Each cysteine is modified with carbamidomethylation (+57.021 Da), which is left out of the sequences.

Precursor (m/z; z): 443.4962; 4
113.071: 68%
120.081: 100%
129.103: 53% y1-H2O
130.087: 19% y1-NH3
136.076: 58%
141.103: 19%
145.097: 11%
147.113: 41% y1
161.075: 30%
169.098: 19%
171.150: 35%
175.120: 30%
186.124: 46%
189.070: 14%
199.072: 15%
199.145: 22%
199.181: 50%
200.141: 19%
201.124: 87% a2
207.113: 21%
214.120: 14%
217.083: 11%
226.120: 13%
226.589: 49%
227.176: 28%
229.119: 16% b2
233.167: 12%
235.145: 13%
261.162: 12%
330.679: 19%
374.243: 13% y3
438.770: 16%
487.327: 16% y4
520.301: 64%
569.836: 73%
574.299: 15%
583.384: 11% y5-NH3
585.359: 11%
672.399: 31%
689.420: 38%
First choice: DLDLDKDKNNLINLK, probable
Mods: none | Monoisotopic mass: 1769.9523 Da | Precursor mass error: +1.9 ppm | Intensity explained: 21% | Bonds covered: 4 of 14 | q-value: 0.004 | Precursor neutral mass: 1769.956 Da

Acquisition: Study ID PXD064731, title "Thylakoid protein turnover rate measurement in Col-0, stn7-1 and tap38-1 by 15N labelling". The sample was prepared from Arabidopsis thaliana. Sample conditions: strain: Col-0; genotype: wild type; treatment: 15N metabolic labelling. Protein cleavage by trypsin. For these measurements the instrument was Orbitrap Exploris 240 and fragmentation was done by HCD.